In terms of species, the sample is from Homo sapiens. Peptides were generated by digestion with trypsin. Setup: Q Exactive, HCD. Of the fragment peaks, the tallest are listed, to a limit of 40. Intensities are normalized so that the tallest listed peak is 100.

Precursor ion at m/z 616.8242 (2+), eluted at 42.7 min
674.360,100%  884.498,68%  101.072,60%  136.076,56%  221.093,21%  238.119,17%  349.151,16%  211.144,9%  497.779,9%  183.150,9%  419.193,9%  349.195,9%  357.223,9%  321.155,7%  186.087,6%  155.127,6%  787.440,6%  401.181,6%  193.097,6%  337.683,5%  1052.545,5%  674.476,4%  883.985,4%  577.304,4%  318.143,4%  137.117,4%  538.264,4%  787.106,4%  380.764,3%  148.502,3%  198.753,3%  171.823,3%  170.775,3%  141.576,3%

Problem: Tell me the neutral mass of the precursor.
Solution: 1231.634 Da, which is the difference m/z − 1.00728 multiplied by 2.

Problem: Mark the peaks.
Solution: 101.072 immonium Q | 136.076 immonium Y | 137.117 y1-H2O | 155.127 y1 | 183.150 int PL-CO | 186.087 int GQ | 193.097 a2 | 211.144 int PL | 221.093 b2 | 318.143 int PGY | 321.155 a3 | 337.683 y6 2+ | 349.151 b3 | 357.223 y3 | 419.193 int PGYT | 497.779 y9-H2O 2+ | 577.304 y5 | 674.360 y6 | 787.440 y7 | 884.498 y8 | 1052.545 y10-NH3

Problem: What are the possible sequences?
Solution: YGQPLPGYTTK[+8.0142]
P(correct): 0.99

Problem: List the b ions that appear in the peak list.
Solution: b2 and b3.